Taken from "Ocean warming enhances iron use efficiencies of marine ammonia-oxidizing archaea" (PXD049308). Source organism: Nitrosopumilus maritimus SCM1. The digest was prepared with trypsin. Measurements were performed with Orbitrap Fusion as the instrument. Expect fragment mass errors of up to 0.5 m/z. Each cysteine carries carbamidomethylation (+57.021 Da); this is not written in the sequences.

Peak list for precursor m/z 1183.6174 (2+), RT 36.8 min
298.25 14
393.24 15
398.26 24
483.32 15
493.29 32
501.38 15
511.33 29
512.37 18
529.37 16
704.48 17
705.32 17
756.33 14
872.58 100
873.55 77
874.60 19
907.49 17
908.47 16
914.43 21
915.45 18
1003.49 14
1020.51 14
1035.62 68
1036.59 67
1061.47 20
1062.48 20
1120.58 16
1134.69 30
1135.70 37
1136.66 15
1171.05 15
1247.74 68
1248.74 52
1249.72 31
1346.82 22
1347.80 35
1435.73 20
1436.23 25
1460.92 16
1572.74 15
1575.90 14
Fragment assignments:
704.48,y7
872.58,y9
1035.62,y10
1134.69,y11
1247.74,y12
1346.82,y13
907.49,b8
1020.51,b9
1003.49,b9-NH3
1248.74,y12 isotope
ID: LADYNQSDLVIVYPATANTLGK, probability 90%
Modifications: none | Monoisotopic mass: 2365.2165 Da | Precursor error: +1.6 ppm | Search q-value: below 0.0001 | From protein: Coenzyme A biosynthesis bifunctional protein CoaBC (coaBC, A9A2U0) | Protein positions: 93-114 | Organism: Nitrosopumilus maritimus | Precursor neutral mass: 2365.220 Da | Order not shown by the fragments: L1-D8, P14-A15, T16-K22